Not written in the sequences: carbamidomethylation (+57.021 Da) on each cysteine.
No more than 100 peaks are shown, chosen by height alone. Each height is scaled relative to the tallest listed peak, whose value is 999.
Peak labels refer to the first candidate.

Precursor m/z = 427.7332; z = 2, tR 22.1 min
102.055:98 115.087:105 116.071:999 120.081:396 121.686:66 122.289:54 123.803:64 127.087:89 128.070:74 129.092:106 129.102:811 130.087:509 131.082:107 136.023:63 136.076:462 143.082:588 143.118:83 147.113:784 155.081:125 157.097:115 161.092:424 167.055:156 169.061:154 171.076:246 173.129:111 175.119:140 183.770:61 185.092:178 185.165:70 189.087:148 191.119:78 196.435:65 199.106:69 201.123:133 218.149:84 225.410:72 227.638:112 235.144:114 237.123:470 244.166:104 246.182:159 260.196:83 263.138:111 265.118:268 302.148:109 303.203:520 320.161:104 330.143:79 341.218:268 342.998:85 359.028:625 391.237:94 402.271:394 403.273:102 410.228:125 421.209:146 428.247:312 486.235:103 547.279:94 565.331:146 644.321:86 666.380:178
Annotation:
147.11: y1 +K
246.18: y2 +V
303.20: y3 +G
402.27: y4 +V
565.33: y5 +Y
666.38: y6 +T
189.09: b2 +ST
129.10: y1-H2O
130.09: y1-NH3
171.08: b2-H2O
161.09: a2
320.16: int(YVG)
421.21: int(TYVG)
136.08: Y immonium
403.27: y4 isotope
Call: STTYVGVK
Estimated confidence: 0.99
Modifications: none | Calculated monoisotopic mass: 853.4545 Da | Error: -3.1 ppm | Share of listed intensity explained: 40% | Backbone bonds with an ion: 6 of 7 | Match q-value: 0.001 | Organism: Drosophila melanogaster | Precursor neutral mass: 853.452 Da

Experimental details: The sample comes from Drosophila melanogaster. Conditions of this sample: extract: affinity pull-down. The digest was prepared with trypsin. Run on Q Exactive, fragmented with HCD.